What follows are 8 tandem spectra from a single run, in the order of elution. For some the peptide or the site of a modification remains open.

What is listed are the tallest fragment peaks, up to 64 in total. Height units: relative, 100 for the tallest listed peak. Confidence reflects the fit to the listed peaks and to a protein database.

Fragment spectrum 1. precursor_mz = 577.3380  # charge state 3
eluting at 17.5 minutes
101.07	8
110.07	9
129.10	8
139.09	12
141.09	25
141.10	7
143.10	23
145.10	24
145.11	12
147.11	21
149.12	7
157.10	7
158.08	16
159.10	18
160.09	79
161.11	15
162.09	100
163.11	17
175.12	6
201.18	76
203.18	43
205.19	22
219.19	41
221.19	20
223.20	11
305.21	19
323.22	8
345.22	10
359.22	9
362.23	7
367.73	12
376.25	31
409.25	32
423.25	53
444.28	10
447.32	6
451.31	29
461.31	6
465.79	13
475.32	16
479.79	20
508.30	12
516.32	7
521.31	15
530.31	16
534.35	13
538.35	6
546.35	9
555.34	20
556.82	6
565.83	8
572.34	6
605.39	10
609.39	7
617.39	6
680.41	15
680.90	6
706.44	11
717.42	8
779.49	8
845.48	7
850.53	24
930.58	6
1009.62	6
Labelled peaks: 451.31 [y1] | 461.31 [b1] | 717.42 [b3] | 359.22 [b3^2+] | 845.48 [b4] | 423.25 [b4^2+] | 479.79 [b5^2+] | 530.31 [b6^2+] | 565.83 [b7^2+] | 534.35 [y2-CH4SO] | 605.39 [y3-CH4SO] | 706.44 [y4-CH4SO] | 572.34 [b2-NH3] | 521.31 [b6-H2O^2+] | 556.82 [b7-H2O^2+] | 555.34 [parent-CH4SO^3+] | 101.07 [imm(Q)]
Rank 1: [iTRAQ8plex]-RQQQLTAM[Oxidation]K[iTRAQ8plex] as its M+2 isotope (prob. 99%)
Monoisotopic mass: 1726.9973 Da
Bonds covered: 7 of 8

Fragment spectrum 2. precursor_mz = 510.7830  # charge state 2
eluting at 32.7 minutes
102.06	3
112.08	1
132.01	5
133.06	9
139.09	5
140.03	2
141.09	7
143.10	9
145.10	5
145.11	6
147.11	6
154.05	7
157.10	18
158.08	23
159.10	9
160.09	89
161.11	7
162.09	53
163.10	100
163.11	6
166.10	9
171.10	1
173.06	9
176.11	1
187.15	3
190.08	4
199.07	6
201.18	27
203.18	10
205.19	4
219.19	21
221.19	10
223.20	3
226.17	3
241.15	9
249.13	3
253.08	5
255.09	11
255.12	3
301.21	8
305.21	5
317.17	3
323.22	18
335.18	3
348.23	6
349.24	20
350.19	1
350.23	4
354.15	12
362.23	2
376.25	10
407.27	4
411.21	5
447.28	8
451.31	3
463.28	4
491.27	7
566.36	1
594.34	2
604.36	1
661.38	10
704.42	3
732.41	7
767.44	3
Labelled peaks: 133.06 [y1] | 190.08 [y2] | 362.23 [b1] | 491.27 [b2] | 604.36 [b3] | 661.38 [b4] | 732.41 [b5] | 173.06 [y2-NH3] | 463.28 [a2] | 704.42 [a5] | 102.06 [imm(E)] | 305.21 [whole tag]
Rank 1: [iTRAQ8plex]-GEIGAVGN (prob. 85%)
Monoisotopic mass: 1019.5554 Da
Bonds covered: 7 of 7
Organism: Homo sapiens
Termini: one end was not made by the enzyme

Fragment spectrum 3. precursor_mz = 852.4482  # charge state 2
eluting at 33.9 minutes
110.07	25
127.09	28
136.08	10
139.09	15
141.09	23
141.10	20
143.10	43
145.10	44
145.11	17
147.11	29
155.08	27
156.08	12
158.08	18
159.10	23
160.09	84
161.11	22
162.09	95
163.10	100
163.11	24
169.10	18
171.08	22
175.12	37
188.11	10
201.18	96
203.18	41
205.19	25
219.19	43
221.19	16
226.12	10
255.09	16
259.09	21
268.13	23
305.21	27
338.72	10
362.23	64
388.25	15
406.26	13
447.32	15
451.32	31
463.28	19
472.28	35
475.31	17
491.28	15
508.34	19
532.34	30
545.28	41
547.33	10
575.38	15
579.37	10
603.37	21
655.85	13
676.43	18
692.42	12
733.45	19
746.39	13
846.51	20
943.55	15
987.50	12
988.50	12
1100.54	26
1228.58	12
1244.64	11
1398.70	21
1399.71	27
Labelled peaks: 175.12 [y1] | 545.28 [y4] | 1100.54 [y9] | 1228.58 [y11] | 362.23 [b1] | 475.31 [b2] | 532.34 [b3] | 603.37 [b4] | 447.32 [a2] | 575.38 [a4] | 305.21 [whole tag]
Rank 1: [iTRAQ8plex]-GLGAPLTEDQQNR as its M+1 isotope (prob. 99%)
Monoisotopic mass: 1701.8953 Da
Bonds covered: 6 of 12
Organism: Homo sapiens

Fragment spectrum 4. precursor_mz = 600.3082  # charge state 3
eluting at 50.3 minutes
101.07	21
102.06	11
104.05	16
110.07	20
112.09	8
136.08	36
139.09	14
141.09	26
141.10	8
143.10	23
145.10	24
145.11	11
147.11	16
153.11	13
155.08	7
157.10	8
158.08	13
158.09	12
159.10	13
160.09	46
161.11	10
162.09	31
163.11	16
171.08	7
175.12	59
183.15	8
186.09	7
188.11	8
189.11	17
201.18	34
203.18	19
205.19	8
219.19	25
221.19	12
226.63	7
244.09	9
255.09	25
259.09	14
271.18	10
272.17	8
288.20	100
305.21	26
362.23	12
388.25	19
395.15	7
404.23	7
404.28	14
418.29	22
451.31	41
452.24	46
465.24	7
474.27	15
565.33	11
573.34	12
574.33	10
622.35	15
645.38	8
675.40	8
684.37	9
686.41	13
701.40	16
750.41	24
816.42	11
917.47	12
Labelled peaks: 175.12 [y1] | 288.20 [y2] | 474.27 [y4] | 573.34 [y5] | 701.40 [y6] | 816.42 [y7] | 917.47 [y8] | 452.24 [b1] | 565.33 [b2] | 622.35 [b3] | 750.41 [b4] | 158.09 [y1-NH3] | 271.18 [y2-NH3] | 684.37 [y6-NH3] | 686.41 [b4-CH4SO] | 101.07 [imm(Q)] | 104.05 [imm(M)] | 112.09 [imm(R-NH3)]
Rank 1: [iTRAQ8plex]-M[Oxidation]LGQMTDQVADLR as its M+1 isotope (prob. 99%)
Monoisotopic mass: 1796.9068 Da
Bonds covered: 11 of 12
Organism: Homo sapiens

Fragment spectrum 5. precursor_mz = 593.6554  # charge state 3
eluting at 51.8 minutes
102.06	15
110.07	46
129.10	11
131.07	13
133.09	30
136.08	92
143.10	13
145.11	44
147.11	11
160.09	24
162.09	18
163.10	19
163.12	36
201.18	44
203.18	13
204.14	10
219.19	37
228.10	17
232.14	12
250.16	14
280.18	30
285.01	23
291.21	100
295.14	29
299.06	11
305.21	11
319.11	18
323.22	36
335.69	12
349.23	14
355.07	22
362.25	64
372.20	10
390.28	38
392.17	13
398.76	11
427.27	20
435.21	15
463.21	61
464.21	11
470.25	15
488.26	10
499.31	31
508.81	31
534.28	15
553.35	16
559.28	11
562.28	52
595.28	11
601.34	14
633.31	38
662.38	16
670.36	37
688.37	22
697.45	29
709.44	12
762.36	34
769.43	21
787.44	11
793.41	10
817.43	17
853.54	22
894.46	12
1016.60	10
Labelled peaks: 463.21 [y3] | 562.28 [y4] | 633.31 [y5] | 595.28 [y10-NH3^2+]
Rank 1: [iTRAQ8plex]-APVVNC[Carbamidomethyl]SIAVC[Carbamidomethyl]QR as its M+1 isotope (prob. 25%); else [iTRAQ8plex]-GAPGPAGPRGAAGEPGR (prob. 10%)

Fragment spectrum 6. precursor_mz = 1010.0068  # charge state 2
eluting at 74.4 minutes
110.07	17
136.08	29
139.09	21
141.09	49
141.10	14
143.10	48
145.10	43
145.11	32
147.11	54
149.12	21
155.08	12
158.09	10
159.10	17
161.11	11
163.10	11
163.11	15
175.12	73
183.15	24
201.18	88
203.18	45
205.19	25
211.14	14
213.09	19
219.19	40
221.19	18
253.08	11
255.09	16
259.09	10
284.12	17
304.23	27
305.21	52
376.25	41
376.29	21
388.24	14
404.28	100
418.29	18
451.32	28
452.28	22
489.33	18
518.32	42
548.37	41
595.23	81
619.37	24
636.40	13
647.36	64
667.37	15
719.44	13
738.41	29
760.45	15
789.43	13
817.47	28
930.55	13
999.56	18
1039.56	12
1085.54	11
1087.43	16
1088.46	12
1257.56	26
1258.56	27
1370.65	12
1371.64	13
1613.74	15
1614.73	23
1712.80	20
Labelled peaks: 175.12 [y1] | 595.23 [y4] | 1257.56 [y10] | 1370.65 [y11] | 1613.74 [y13] | 404.28 [b1] | 518.32 [b2] | 647.36 [b3] | 760.45 [b4] | 817.47 [b5] | 930.55 [b6] | 158.09 [y1-NH3] | 376.29 [a1] | 619.37 [a3] | 136.08 [imm(Y)] | 1258.56 [y10 M+1]
Rank 1: [iTRAQ8plex]-VNEIGIYLTDC[Carbamidomethyl]MER as its M+2 isotope (prob. 99%)
Monoisotopic mass: 2015.9963 Da
Bonds covered: 8 of 13
Organism: Homo sapiens

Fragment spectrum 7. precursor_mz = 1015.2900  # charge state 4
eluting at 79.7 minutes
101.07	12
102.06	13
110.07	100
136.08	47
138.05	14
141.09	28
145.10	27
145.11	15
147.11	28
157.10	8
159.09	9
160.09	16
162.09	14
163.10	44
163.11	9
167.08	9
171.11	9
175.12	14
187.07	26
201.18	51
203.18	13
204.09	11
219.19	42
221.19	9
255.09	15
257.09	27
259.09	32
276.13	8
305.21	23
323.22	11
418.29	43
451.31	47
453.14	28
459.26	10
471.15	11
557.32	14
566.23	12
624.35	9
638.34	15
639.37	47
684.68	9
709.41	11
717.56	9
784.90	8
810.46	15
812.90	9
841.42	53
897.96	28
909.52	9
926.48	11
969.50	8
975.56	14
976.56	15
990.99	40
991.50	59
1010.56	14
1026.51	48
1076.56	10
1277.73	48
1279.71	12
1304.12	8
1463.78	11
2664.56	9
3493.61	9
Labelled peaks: 175.12 [y1] | 459.26 [y4] | 709.41 [y6] | 810.46 [y7] | 909.52 [y8] | 1010.56 [y9] | 1277.73 [y12] | 639.37 [y12^2+] | 1463.78 [y14] | 418.29 [b1] | 975.56 [b6] | 638.34 [b8^2+] | 812.90 [b11^2+] | 841.42 [b12^2+] | 897.96 [b13^2+] | 926.48 [b14^2+] | 990.99 [b15^2+] | 1026.51 [b16^2+] | 157.10 [int VG] | 171.11 [int GI] | 187.07 [int EG] | 102.06 [imm(E)] | 110.07 [imm(H)] | 136.08 [imm(Y)] | 976.56 [b6 M+1] | 991.50 [b15^2+ M+1]
Rank 1: [iTRAQ8plex]-ILTVEDHYYEGGIGEAVSSAVVGEPGITVTHLAVNR as its M+1 isotope (prob. 90%)
Monoisotopic mass: 4056.1111 Da
Bonds covered: 17 of 35
Organism: Homo sapiens

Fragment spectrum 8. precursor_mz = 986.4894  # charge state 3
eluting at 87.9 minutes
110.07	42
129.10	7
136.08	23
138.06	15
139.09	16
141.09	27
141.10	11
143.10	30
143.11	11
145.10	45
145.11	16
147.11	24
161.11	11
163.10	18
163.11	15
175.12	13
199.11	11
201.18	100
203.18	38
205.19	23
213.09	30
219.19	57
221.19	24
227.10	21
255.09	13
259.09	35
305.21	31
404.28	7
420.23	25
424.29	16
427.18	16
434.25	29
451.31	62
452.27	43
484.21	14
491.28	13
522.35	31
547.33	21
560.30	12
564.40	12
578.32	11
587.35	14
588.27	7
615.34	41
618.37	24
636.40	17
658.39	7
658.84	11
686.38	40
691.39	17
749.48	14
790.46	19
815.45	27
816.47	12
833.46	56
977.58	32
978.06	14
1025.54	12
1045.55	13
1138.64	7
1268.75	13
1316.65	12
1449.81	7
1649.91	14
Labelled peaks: 451.31 [y1] | 564.40 [y2] | 420.23 [b1] | 491.28 [b2] | 578.32 [b3] | 691.39 [b4] | 790.46 [b5] | 560.30 [b3-H2O] | 110.07 [imm(H)] | 305.21 [whole tag]
Rank 1: [iTRAQ8plex]-DASIVGFFDDSFSEAHSEFLK[iTRAQ8plex] as its M+1 isotope (prob. 70%)

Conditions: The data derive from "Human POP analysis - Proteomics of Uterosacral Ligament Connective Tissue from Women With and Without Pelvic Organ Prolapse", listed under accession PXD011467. Material from Homo sapiens was analysed. Digestion enzyme: trypsin. The instrument was Q Exactive.